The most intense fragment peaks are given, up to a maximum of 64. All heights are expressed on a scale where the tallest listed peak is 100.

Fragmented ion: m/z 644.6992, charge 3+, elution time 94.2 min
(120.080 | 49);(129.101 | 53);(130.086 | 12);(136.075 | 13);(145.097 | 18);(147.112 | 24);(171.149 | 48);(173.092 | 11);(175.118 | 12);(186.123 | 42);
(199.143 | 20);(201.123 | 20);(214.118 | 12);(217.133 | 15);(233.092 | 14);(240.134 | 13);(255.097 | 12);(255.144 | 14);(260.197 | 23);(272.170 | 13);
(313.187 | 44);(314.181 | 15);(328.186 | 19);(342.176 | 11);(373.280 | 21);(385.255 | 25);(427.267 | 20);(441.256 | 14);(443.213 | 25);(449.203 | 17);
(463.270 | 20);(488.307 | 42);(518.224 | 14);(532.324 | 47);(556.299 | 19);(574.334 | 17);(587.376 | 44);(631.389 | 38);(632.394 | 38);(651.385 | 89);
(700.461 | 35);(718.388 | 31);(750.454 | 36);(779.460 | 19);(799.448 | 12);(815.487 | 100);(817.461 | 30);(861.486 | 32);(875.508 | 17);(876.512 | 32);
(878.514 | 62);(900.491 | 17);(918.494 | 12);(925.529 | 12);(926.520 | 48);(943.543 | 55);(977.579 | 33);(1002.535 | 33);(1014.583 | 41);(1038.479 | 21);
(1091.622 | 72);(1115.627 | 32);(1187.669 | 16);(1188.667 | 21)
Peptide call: GKQIFGSVTAQDLVDIIK - 99%
Elemental formula: C87H146N22O27
Theoretical neutral mass: 1931.0728 Da
Backbone bonds with an ion: 15 of 17
Residues whose order the peaks leave open: G1-K2, G6-S7
Matched peaks: 120.080 is Imm-F, 129.101 is y1-H2O, 130.086 is y1-NH3, 145.097 is int(TA-CO), 147.112 is y1, 173.092 is int(TA), 186.123 is b2, 201.123 is int(VT), 260.197 is y2, 314.181 is b3, 328.186 is int(DLV), 373.280 is y3, 427.267 is b4, 443.213 is int(DLVD), 463.270 is y8-H2O²⁺, 488.307 is y4, 574.334 is b5, 587.376 is y5, 700.461 is y6, 718.388 is b7, 799.448 is b8-H2O, 815.487 is y7, 817.461 is b8, 900.491 is b9-H2O, 918.494 is b9, 925.529 is y8-H2O, 926.520 is y8-NH3, 943.543 is y8, 1014.583 is y9, 1115.627 is y10
Likely co-fragmented peptide: VVNVQVPFLFK/2 at m/z 645.39, with 199.143 is b2, 313.187 is b3, 651.385 is y5, 750.454 is y6, 878.514 is y7, 977.579 is y8, 1091.622 is y9

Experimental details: In terms of species, the sample is from Lathyrus oleraceus. Conditions of this sample: material: chloroplast membrane fraction; extract: sucrose gradient membrane fraction, in-gel tryptic digest. Protein cleavage by trypsin. The mass spectrometer was Orbitrap Eclipse.